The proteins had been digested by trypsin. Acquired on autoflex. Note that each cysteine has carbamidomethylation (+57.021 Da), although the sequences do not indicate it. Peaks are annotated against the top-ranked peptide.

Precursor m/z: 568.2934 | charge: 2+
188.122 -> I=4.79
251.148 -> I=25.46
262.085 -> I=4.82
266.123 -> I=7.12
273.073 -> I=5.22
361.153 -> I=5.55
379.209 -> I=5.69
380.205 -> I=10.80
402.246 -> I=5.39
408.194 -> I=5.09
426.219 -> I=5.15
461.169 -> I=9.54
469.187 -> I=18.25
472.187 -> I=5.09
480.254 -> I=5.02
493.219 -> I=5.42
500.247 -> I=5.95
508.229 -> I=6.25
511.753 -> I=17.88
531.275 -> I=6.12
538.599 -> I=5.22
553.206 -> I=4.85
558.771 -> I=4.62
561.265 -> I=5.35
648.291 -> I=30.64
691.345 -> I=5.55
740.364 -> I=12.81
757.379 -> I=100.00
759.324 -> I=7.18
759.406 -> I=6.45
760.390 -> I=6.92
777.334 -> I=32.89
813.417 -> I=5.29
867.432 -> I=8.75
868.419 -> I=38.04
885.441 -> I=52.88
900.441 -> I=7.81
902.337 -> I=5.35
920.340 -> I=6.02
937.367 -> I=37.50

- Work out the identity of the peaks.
  - y3+ +VQR, 402.246
- y6+ +PEE, 757.379
- y7+ +Q, 885.441
- y8++ +H, 511.753
- b2+ +LH, 251.148
- b3+ +Q, 379.209
- y6-NH3+, 740.364
- y7-H2O+, 867.432
- y7-NH3+, 868.419
- int(HQ), 266.123

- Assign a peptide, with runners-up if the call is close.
  LHQPEEVQR (near certain, 99%)

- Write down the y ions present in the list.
  y3, y6, y7 and y8.

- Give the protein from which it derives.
  Nucleoside diphosphate phosphatase ENTPD5 (ENTPD5, O75356), residues 315 to 323.